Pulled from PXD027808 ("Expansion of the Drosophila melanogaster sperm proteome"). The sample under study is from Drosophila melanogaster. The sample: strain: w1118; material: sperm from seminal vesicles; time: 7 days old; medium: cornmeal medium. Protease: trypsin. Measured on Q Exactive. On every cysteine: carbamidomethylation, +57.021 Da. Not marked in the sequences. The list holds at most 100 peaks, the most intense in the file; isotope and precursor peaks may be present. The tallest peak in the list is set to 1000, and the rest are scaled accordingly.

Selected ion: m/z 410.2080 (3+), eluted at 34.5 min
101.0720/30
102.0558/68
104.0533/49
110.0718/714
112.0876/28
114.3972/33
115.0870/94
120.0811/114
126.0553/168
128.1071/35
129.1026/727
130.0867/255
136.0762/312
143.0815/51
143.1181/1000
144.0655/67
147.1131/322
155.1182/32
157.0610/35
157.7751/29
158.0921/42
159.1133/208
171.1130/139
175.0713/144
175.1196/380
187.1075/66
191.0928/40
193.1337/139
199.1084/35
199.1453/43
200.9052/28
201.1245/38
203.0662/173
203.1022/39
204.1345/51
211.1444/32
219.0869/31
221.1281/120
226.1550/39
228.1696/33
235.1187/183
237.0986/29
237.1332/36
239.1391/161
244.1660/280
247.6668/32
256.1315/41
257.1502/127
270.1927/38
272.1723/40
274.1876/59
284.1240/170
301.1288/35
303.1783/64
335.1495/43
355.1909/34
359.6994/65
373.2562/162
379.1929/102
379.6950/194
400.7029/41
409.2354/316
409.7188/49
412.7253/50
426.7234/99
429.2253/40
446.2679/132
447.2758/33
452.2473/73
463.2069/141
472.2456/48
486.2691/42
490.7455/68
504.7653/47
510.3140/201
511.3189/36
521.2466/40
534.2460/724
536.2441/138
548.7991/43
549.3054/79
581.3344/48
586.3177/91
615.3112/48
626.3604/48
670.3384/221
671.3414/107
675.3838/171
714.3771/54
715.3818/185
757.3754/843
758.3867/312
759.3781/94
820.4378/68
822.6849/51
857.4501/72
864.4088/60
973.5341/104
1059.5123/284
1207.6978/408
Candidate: AVDSVSCHVVR
Probability: 99%
Formula: C50H85N17O17S; Monoisotopic mass: 1227.6030 Da; Mass error: -0.7 ppm; Explained intensity: 30%; Bond coverage: 7 of 10; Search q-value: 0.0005; From protein: GH07855p (anon-WO0140519.78, Q7K2U6); Residues: 173-183; Order taken from the database: A1-V2, D3-V5
Peak annotations: 175.1196 y1, 274.1876 y2, 373.2562 y3, 510.3140 y4, 670.3384 y5, 757.3754 y6, 379.1929 y6++, 171.1130 b2, 472.2456 b5, 158.0921 y1-NH3, 521.2466 y9-NH3++, 143.1181 a2, 110.0718 H immonium, 112.0876 R-NH3 immonium, 511.3189 y4 iso1, 671.3414 y5 iso1